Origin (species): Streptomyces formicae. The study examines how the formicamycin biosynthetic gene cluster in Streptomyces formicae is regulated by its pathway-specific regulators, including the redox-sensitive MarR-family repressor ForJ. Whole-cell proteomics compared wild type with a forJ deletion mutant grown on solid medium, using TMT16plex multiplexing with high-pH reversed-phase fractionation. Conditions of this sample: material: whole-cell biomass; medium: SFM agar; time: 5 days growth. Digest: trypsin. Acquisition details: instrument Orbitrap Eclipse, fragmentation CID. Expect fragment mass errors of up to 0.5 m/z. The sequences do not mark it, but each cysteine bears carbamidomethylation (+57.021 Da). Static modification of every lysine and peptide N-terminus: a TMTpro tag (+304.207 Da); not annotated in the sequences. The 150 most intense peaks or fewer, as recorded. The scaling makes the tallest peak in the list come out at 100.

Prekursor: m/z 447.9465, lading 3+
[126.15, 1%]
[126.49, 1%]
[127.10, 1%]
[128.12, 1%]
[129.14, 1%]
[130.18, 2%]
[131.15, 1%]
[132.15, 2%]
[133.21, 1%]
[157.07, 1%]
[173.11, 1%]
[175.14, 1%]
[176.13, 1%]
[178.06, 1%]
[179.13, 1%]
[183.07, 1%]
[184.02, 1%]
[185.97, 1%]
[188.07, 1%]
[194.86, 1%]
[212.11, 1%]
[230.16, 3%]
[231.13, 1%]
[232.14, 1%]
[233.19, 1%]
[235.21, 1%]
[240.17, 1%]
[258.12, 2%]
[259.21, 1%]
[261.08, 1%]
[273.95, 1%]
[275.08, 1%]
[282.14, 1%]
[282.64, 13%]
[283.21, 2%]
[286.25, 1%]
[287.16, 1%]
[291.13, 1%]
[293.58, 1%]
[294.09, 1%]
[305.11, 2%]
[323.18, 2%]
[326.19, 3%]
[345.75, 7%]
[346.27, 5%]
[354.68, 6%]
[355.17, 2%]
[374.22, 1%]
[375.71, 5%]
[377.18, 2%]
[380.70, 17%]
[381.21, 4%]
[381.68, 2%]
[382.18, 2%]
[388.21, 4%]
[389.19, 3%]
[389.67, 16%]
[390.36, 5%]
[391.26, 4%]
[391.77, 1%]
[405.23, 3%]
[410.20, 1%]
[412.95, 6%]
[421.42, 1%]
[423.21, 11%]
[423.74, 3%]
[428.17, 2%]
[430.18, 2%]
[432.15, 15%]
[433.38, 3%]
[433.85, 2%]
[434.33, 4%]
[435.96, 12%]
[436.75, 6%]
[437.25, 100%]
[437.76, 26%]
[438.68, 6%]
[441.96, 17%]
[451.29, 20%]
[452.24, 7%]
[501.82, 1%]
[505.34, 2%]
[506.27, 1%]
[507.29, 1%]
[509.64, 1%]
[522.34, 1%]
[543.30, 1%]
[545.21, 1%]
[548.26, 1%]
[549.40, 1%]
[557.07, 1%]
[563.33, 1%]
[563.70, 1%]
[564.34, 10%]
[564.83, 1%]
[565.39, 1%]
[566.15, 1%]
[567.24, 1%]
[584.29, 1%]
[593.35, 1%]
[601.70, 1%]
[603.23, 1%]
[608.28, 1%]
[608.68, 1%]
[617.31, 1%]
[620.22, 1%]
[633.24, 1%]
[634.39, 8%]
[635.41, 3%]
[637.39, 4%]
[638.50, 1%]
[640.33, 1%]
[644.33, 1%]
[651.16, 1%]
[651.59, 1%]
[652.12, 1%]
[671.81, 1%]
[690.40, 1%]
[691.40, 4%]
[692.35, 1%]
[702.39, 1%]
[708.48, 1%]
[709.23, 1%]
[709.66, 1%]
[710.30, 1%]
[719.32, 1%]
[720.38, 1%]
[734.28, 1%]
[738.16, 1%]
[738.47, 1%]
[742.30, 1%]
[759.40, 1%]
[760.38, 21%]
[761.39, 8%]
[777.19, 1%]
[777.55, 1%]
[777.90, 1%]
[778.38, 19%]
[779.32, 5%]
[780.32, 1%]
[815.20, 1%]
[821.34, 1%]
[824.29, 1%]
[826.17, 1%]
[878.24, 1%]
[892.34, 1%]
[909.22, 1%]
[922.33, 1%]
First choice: SIEGSLK
Certainty: 99%
Precursor error: +1.2 ppm; Share of listed intensity explained: 55%; Species: Streptomyces formicae; Measured neutral mass: 1340.818 Da
What each peak is:
451.29,y1
564.34,y2
282.64,y2(2+)
326.19,y3(2+)
354.68,y4(2+)
505.34,b2
691.40,b4
778.38,b5
389.67,b5(2+)
434.33,y1-NH3
760.38,b5-H2O
380.70,b5-H2O(2+)
437.25,b6-H2O(2+)
441.96,precursor-H2O(3+)
452.24,y1 13C
506.27,b2 13C
692.35,b4 13C
761.39,b5-H2O 13C
779.32,b5 13C